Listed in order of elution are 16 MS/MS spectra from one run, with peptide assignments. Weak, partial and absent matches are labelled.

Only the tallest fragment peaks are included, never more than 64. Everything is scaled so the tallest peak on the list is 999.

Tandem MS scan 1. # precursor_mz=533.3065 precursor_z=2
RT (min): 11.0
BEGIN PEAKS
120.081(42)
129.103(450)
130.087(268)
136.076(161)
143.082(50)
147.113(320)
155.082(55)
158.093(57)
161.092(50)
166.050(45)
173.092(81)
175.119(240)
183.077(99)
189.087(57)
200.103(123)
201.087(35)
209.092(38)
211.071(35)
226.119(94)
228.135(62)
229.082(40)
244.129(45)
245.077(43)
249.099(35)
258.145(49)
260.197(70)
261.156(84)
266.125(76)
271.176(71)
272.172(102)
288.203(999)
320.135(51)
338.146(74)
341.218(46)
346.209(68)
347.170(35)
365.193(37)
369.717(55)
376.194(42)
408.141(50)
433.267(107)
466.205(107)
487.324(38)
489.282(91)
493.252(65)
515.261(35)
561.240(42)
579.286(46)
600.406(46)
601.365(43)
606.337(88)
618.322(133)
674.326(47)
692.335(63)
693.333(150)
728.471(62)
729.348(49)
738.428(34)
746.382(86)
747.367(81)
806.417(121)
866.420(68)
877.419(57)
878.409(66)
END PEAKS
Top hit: AEHQINLIK [0.99]
Explained intensity: 37% | Backbone bonds with an ion: 7 of 8 | Source protein: Small ribosomal subunit protein eS12 (RPS12, P25398) | Order not shown by the fragments: A1-E2
Identified fragments:
ion	m/z
y1-H2O	129.103
y1-NH3	130.087
y1	147.113
a2	173.092
b2-H2O	183.077
b2	201.087
y2	260.197
b3-H2O	320.135
b3	338.146
internal INL	341.218
b6 2+	347.170
y7 2+	433.267
b4	466.205
y4	487.324
internal HQIN	493.252
b5	579.286
y5	600.406
b6	693.333
y6	728.471
b7	806.417

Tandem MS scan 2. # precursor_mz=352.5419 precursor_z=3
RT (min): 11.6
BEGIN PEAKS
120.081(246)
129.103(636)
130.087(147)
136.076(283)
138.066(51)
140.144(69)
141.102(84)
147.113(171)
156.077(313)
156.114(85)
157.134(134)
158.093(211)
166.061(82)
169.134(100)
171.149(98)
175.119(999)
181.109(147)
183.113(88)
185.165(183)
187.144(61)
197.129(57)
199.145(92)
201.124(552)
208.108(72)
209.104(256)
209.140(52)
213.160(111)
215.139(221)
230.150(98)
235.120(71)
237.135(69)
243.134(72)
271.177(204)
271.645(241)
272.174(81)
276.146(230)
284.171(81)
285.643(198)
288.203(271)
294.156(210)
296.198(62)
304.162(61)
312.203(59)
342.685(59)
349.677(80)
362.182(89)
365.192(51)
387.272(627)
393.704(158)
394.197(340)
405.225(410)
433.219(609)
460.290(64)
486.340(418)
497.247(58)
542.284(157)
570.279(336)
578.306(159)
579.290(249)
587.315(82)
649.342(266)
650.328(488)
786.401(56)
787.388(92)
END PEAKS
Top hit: (ac)-RYAHVVLR [0.85]
Explained intensity: 40% | Backbone bonds with an ion: 6 of 7 | Source protein: Small ribosomal subunit protein uS13 (RPS18, P62269) | Order not shown by the fragments: R1-Y2
Identified fragments:
ion	m/z
immonium Y	136.076
y1-NH3	158.093
y1	175.119
b3-H2O 2+	208.108
y2-NH3	271.177
b4 2+	285.643
y2	288.203
y5 2+	312.203
b2	362.182
y3	387.272
a3	405.225
b3	433.219
y4	486.340
a4	542.284
b4	570.279

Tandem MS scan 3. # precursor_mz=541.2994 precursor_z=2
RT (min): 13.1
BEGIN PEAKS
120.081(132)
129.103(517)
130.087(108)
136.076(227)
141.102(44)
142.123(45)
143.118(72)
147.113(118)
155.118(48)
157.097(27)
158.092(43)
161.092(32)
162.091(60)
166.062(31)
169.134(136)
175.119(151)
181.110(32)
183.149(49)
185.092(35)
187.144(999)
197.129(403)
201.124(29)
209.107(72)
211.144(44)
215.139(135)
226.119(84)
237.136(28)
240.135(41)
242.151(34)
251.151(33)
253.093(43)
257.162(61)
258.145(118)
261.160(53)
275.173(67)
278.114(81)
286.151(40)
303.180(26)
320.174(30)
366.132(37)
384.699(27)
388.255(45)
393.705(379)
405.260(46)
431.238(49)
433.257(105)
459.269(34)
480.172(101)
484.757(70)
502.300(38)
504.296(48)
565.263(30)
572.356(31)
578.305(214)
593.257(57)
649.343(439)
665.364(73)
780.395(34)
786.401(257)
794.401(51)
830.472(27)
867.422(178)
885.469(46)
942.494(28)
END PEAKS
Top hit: (+26)-IGVHAFQQR [0.85]
Explained intensity: 38% | Backbone bonds with an ion: 8 of 8 | Source protein: Ubiquitin-like protein ISG15 (ISG15, P05161) | Order not shown by the fragments: none
Identified fragments:
ion	m/z
immonium F	120.081
y1-NH3	158.092
a2	169.134
y1	175.119
b2	197.129
y2-NH3	286.151
y2	303.180
y6 2+	393.705
a4	405.260
y3	431.238
b4	433.257
b5	504.296
y4	578.305
y5	649.343
y6	786.401
y7	885.469
y8	942.494

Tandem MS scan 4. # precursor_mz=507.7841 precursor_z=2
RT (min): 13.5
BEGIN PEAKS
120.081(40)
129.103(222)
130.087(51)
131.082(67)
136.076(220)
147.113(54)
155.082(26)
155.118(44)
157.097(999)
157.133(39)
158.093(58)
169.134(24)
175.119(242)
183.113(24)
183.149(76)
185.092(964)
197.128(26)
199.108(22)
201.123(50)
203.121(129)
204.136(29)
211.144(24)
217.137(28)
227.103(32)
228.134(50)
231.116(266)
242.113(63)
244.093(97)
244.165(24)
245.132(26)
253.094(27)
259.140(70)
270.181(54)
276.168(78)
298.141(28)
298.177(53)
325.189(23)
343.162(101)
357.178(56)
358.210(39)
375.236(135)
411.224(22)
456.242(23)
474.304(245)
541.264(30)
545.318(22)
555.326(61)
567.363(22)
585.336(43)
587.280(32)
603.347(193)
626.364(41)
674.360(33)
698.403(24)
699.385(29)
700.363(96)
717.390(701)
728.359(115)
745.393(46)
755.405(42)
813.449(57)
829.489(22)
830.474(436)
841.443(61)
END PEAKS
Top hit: (+26)-SAINEVVTR [0.80]
Identified fragments:
ion	m/z
a2	157.097
y1-NH3	158.093
y1	175.119
internal VT-H2O	183.113
b2	185.092
internal VT	201.123
internal IN	228.134
internal NE	244.093
y2-NH3	259.140
a3	270.181
y2	276.168
b3	298.177
internal NEV	343.162
internal INE	357.178
y3-NH3	358.210
y3	375.236
y4	474.304
b5	541.264
y5-H2O	585.336
y5	603.347
y6-H2O	699.385
y6-NH3	700.363
y6	717.390
y7-NH3	813.449
y7	830.474

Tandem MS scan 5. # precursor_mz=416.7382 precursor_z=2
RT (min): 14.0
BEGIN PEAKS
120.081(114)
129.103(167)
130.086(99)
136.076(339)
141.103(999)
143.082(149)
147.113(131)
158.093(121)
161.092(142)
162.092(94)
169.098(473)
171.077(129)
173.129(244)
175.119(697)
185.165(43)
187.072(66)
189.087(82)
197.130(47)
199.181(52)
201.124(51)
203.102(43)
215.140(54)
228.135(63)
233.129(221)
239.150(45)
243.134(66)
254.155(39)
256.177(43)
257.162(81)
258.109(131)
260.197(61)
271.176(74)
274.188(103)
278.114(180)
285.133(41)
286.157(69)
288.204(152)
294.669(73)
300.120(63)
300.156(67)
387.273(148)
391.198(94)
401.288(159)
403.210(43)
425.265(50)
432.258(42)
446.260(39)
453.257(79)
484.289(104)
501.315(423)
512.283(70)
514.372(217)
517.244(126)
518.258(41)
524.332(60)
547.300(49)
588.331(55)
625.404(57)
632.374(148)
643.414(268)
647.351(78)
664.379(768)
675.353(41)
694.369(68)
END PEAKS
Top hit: (+26)-AAYNLVR [0.85]
Explained intensity: 52% | Backbone bonds with an ion: 5 of 6 | Source protein: Coactosin-like protein (COTL1, Q14019) | Order not shown by the fragments: A1-A2
Identified fragments:
ion	m/z
immonium Y	136.076
a2	141.103
y1-NH3	158.093
b2	169.098
y1	175.119
internal NL	228.135
y2-H2O	256.177
y2-NH3	257.162
y2	274.188
internal YN	278.114
y3	387.273
internal YNL	391.198
y4-NH3	484.289
y4	501.315
y5-NH3	647.351
y5	664.379

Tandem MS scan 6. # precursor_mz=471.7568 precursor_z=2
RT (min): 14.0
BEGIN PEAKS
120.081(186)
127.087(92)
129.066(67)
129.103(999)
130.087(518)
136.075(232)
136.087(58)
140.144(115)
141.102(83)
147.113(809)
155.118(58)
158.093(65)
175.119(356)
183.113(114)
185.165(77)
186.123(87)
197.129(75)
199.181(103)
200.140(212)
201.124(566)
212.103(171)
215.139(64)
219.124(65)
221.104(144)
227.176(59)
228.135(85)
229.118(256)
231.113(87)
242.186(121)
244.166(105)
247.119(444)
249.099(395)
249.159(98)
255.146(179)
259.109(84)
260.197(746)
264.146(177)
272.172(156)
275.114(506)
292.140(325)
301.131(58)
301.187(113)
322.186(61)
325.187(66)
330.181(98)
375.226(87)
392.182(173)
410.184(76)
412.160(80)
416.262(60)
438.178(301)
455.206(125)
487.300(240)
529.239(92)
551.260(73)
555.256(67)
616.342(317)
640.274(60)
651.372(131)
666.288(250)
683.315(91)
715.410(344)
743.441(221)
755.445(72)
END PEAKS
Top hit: (+26)-QHYIDLK [0.45]
Identified fragments:
ion	m/z
a1	127.087
y1-H2O	129.103
y1-NH3	130.087
immonium Y	136.075
y1	147.113
y2-H2O	242.186
y2	260.197
a2	264.146
b2-NH3	275.114
b2	292.140
y3	375.226
internal YID	392.182
b3-NH3	438.178
b3	455.206
internal HYID	529.239
b4-NH3	551.260
y5	651.372
b5-NH3	666.288
b5	683.315

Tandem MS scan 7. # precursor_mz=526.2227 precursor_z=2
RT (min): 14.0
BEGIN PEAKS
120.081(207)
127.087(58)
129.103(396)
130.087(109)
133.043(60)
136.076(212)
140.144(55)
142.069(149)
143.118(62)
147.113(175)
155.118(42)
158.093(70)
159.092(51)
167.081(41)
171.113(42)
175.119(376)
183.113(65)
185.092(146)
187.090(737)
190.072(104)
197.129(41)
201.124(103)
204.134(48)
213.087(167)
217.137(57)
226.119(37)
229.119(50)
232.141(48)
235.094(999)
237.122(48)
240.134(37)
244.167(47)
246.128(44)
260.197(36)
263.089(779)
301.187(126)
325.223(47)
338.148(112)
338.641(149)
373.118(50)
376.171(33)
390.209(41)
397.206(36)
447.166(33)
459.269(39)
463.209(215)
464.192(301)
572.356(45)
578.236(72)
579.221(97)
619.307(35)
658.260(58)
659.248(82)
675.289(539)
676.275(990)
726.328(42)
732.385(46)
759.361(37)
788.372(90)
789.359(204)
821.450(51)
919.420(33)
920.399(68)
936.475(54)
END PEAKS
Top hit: MMIPDC(cam)Q(deam)R [0.99]
Explained intensity: 49% | Backbone bonds with an ion: 6 of 7 | Source protein: Tubulin-specific chaperone A (TBCA, O75347) | Order not shown by the fragments: C6-Q7
Identified fragments:
ion	m/z
immonium C(cam)	133.043
y1-NH3	158.093
y1	175.119
internal PD-CO	185.092
internal PD	213.087
a2	235.094
b2	263.089
y5 2+	338.641
internal PDC(cam)	373.118
b3	376.171
y3-NH3	447.166
y3	464.192
y4	579.221
y5-H2O	658.260
y5-NH3	659.248
y5	676.275
y6	789.359
y7	920.399

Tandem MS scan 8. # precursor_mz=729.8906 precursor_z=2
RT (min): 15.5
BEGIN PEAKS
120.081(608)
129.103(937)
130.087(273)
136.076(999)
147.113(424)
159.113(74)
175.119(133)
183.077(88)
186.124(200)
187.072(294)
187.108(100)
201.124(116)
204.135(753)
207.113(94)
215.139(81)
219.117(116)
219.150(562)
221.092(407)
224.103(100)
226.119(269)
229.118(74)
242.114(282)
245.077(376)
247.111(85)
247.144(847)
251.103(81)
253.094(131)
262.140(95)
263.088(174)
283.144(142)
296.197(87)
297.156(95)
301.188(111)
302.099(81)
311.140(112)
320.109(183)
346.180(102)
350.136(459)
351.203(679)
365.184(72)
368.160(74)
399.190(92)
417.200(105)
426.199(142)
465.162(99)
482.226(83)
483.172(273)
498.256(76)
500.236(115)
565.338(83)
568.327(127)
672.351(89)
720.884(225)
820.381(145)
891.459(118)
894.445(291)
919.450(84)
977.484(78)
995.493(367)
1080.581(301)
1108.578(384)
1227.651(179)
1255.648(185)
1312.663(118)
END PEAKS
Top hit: (ac)-AQVARPGGDTIFGK [0.80]
Identified fragments:
ion	m/z
immonium F	120.081
y1-H2O	129.103
y1-NH3	130.087
y1	147.113
y2-H2O	186.124
y2-NH3	187.108
y2	204.135
b2-H2O	224.103
b2	242.114
y3	351.203
y5	565.338
b5	568.327
precursor-H2O 2+	720.884
y9	891.459
b9	894.445
b10-H2O	977.484
b10	995.493
a11	1080.581
b11	1108.578
a12	1227.651
b12	1255.648
b13	1312.663

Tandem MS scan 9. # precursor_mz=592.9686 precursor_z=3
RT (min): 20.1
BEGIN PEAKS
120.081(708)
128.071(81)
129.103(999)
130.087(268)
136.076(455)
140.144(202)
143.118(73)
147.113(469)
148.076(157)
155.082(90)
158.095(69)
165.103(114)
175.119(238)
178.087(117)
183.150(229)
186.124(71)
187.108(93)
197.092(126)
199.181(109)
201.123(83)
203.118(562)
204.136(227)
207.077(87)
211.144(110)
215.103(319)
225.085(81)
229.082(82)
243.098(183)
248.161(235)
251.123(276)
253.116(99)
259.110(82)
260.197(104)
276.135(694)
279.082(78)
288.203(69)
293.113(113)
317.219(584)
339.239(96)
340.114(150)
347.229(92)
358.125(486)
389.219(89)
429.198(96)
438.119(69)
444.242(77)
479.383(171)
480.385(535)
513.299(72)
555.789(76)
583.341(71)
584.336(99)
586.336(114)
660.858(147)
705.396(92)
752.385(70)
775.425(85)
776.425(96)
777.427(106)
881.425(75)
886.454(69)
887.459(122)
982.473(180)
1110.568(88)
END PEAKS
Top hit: (+26)-ESDVPLKTEEFEVTK [0.90]
Explained intensity: 40% | Backbone bonds with an ion: 10 of 14 | Source protein: Myeloid-derived growth factor (MYDGF, Q969H8) | Order not shown by the fragments: E1-S2, P5-L6, E10-E12
Identified fragments:
ion	m/z
immonium F	120.081
a1	128.071
y1-H2O	129.103
y1-NH3	130.087
y1	147.113
a2	215.103
b2-H2O	225.085
b2	243.098
y2	248.161
internal PLK	339.239
b3-H2O	340.114
y3	347.229
b3	358.125
y9 2+	555.789
y11 2+	660.858
y6	752.385
y7	881.425
y8	982.473
y9	1110.568

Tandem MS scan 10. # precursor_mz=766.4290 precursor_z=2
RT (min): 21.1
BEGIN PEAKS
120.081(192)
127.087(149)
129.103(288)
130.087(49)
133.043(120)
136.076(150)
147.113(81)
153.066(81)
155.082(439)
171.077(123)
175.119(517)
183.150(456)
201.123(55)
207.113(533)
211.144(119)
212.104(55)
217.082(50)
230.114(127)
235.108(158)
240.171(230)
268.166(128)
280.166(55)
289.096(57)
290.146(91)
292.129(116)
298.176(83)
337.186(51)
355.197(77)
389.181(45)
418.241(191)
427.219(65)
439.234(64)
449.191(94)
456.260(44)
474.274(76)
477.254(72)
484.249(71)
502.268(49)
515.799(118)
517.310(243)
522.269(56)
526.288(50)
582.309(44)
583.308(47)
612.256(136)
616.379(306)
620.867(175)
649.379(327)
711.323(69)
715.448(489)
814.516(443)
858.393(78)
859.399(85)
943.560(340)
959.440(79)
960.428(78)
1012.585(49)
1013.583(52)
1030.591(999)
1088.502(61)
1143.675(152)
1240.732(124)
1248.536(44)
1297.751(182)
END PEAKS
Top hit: SFGPISEVVVVKDR [0.99]
Explained intensity: 75% | Backbone bonds with an ion: 12 of 13 | Source protein: RNA-binding protein 3 (RBM3, P98179) | Order not shown by the fragments: S1-F2
Identified fragments:
ion	m/z
immonium F	120.081
internal GP-CO	127.087
internal GP	155.082
y1	175.119
internal PI-CO	183.150
internal IS	201.123
a2	207.113
internal PI	211.144
internal SE	217.082
b2	235.108
internal GPI	268.166
internal PIS-H2O	280.166
y2	290.146
b3	292.129
internal PIS	298.176
internal GPIS	355.197
b4	389.181
y3	418.241
internal PISE	427.219
a5	474.274
b5	502.268
y9 2+	515.799
y4	517.310
internal PISEV	526.288
y5	616.379
y11 2+	620.867
y12 2+	649.379
y6	715.448
y7	814.516
y8	943.560
y9-H2O	1012.585
y9-H2O iso1	1013.583
y9	1030.591
y10	1143.675
y11	1240.732
y12	1297.751

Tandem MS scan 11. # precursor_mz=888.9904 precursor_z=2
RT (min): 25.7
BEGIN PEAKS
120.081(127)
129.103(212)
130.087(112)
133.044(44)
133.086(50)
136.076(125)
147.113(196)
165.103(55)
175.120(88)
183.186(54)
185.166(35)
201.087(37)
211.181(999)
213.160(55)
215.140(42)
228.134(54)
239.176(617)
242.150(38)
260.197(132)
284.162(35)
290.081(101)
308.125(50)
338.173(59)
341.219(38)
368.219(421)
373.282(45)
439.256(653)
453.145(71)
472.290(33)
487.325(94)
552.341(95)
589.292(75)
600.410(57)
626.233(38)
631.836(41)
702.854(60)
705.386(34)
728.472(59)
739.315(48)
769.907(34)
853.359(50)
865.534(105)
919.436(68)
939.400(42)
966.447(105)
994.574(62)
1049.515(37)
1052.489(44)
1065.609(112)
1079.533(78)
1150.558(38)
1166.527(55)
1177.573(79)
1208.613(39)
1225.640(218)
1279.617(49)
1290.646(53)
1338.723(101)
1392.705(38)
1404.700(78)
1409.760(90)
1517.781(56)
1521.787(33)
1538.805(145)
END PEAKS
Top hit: (+26)-LVEALC(cam)AEHQINLIK [0.75]
Identified fragments:
ion	m/z
y1-H2O	129.103
y1-NH3	130.087
immonium C(cam)	133.044
y1	147.113
internal EA	201.087
a2	211.181
internal IN	228.134
b2	239.176
internal QI	242.150
y2	260.197
internal INL	341.219
b3	368.219
y3	373.282
b4	439.256
y4	487.325
b5	552.341
b10 2+	589.292
y5	600.410
b12 2+	702.854
y12 2+	705.386
y6	728.472
y13 2+	769.907
y7	865.534
y8	994.574
b9	1049.515
y9	1065.609
b10	1177.573
y10-NH3	1208.613
y10	1225.640
b11	1290.646
y11	1338.723
b12	1404.700
y12	1409.760
b13	1517.781
y13-NH3	1521.787
y13	1538.805

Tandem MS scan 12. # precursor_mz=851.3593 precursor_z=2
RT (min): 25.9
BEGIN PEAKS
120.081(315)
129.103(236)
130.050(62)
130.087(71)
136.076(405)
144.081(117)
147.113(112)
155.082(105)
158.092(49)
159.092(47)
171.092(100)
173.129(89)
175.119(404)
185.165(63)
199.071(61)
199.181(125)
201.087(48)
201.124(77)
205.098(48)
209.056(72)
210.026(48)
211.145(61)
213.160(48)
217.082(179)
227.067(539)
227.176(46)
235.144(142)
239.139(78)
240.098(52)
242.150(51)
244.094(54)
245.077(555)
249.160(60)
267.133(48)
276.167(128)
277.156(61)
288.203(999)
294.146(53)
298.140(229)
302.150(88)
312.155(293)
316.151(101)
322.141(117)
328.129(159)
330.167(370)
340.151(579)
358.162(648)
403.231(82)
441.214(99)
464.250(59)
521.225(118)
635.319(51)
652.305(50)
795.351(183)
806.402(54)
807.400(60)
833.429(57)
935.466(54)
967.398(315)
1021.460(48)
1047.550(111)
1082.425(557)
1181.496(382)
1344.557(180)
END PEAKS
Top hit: (ac)-DSLYVDGDC(cam)TMDIR [0.85]
Explained intensity: 64% | Backbone bonds with an ion: 10 of 13 | Source protein: Profilin-2 (PFN2, P35080) | Order not shown by the fragments: D1-S2, G7-D8, T10-M11
Identified fragments:
ion	m/z
a1	130.050
immonium Y	136.076
y1-NH3	158.092
internal SL-CO	173.129
y1	175.119
internal SL	201.124
a2	217.082
b2-H2O	227.067
b2	245.077
internal LY-CO	249.160
internal LY	277.156
y2	288.203
a3	330.167
b3-H2O	340.151
b3	358.162
y3	403.231
b4	521.225
y5	635.319
y6	795.351
y8	967.398
y9	1082.425
y10	1181.496
y11	1344.557

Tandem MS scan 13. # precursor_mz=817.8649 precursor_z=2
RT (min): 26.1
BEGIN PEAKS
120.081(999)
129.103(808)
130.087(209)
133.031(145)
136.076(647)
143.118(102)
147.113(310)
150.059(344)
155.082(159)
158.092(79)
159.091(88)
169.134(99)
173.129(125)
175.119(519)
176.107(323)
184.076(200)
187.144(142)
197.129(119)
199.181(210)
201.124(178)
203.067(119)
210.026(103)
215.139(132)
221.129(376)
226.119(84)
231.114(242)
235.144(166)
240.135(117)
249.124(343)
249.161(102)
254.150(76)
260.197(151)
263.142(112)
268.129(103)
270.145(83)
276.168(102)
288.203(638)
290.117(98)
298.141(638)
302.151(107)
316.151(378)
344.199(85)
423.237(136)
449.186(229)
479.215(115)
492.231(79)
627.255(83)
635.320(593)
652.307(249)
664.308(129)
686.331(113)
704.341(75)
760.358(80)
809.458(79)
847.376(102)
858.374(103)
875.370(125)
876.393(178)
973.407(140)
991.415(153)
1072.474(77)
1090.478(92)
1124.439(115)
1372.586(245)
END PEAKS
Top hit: FTLDC(cam)THPVEDGIM [0.70]
Identified fragments:
ion	m/z
immonium F	120.081
y1	150.059
a2	221.129
b2-H2O	231.114
b2	249.124
y2	263.142
b3-H2O	344.199
y7	760.358
a7	847.376
b7	875.370
b12	1372.586

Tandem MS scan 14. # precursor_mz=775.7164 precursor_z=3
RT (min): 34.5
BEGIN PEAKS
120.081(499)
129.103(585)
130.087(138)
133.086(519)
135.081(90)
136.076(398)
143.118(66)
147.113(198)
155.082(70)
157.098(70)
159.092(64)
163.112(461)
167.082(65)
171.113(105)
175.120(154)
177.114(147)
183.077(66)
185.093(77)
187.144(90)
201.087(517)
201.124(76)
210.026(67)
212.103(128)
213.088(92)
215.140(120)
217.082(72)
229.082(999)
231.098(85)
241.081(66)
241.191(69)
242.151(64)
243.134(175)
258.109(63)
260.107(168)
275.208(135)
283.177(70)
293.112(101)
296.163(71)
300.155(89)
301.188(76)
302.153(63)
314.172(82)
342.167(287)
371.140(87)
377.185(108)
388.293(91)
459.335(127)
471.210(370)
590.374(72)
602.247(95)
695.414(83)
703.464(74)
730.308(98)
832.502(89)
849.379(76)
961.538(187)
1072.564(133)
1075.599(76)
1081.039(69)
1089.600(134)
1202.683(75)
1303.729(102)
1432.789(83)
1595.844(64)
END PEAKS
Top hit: (+26)-SDLEMQYETLQEELMALKK [0.90]
Explained intensity: 62% | Backbone bonds with an ion: 17 of 18 | Source protein: Keratin, type I cytoskeletal 9 (KRT9, P35527) | Order not shown by the fragments: S1-D2
Identified fragments:
ion	m/z
y1-H2O	129.103
y1-NH3	130.087
immonium Y	136.076
y1	147.113
internal TL-CO	187.144
a2	201.087
internal ET-H2O	213.088
internal TL	215.140
b2	229.082
internal ET	231.098
internal LQ	242.151
internal LE	243.134
internal QE	258.109
internal MQ	260.107
y2	275.208
internal YE	293.112
a3	314.172
b3	342.167
y3	388.293
y4	459.335
b4	471.210
y5	590.374
b5	602.247
y6	703.464
b6	730.308
y7	832.502
y8	961.538
y9-NH3	1072.564
y9	1089.600
y10	1202.683
y11	1303.729
y12	1432.789
y13	1595.844

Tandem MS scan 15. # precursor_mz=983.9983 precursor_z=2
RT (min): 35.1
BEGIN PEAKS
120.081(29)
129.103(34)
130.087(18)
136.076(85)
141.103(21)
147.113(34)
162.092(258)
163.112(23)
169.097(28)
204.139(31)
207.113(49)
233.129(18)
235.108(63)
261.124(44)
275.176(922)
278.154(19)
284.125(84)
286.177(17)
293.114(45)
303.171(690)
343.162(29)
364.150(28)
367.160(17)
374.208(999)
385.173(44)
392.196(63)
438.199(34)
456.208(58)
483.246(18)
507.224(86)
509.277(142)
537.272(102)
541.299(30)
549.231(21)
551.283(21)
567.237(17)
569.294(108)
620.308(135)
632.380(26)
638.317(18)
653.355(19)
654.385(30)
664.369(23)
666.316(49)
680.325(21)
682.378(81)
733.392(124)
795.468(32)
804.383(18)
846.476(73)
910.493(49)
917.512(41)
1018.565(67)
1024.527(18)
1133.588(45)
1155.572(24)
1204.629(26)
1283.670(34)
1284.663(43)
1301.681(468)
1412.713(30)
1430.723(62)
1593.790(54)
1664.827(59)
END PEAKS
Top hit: (+26)-LYAYEPADTALLLDNMK [0.85]
Explained intensity: 86% | Backbone bonds with an ion: 15 of 16 | Source protein: Anterior gradient protein 2 homolog (AGR2, O95994) | Order not shown by the fragments: L1-Y2
Identified fragments:
ion	m/z
y1-H2O	129.103
y1-NH3	130.087
immonium Y	136.076
internal PA-CO	141.103
y1	147.113
internal PA	169.097
internal YA-CO	207.113
internal YA	235.108
y2-NH3	261.124
a2	275.176
y2	278.154
internal PAD	284.125
internal TAL	286.177
internal YE	293.114
b2	303.171
internal LDN	343.162
internal AYE	364.150
b3	374.208
internal PADT	385.173
y3	392.196
internal PADTA	456.208
y4	507.224
a4	509.277
b4	537.272
internal PADTAL	569.294
y5	620.308
a5	638.317
b5	666.316
y6	733.392
y7	846.476
y8	917.512
y9	1018.565
y10	1133.588
y11	1204.629
y12-H2O	1283.670
y12-NH3	1284.663
y12	1301.681
y13-H2O	1412.713
y13	1430.723
y14	1593.790
y15	1664.827

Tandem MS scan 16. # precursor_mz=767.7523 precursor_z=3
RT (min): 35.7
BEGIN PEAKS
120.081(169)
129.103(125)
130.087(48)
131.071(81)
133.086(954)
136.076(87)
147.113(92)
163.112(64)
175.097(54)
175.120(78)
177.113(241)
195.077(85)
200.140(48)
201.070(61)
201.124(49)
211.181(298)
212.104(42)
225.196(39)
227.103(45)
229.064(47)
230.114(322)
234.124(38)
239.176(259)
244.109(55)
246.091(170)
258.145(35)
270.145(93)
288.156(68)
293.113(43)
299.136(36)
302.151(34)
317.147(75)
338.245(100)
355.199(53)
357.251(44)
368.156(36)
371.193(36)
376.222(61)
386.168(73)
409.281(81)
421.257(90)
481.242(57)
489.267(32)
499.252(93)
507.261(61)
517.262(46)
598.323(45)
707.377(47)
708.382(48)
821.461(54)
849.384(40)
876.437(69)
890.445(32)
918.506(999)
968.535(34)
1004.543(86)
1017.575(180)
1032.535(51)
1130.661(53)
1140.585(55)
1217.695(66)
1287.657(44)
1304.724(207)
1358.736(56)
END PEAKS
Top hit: (+26)-VLVALYEEPEKPNSALDFLK [0.40]
Identified fragments:
ion	m/z
immonium F	120.081
y1-H2O	129.103
y1-NH3	130.087
immonium Y	136.076
y1	147.113
a2	211.181
b2	239.176
b3	338.245
b4	409.281
y15 2+	890.445
y9	1004.543
y12	1358.736

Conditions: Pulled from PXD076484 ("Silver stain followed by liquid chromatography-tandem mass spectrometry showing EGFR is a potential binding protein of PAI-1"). The biological material was derived from Homo sapiens. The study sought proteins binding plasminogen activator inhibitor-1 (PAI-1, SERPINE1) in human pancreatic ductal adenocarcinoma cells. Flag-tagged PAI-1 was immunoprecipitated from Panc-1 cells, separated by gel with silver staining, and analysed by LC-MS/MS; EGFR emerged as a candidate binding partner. Anti-Flag affinity gel immunoprecipitation from Panc-1 lysates, Flag-peptide elution, gel electrophoresis with silver stain, LC-MS/MS on Q Exactive Plus. Sample conditions: strain: Panc-1; material: pancreatic ductal adenocarcinoma cells; treatment: pull-down with bait Flag-PAI-1; extract: anti-Flag immunoprecipitate. Digestion of the proteins employed trypsin. The instrument in this experiment was Q Exactive Plus; ions were fragmented by HCD.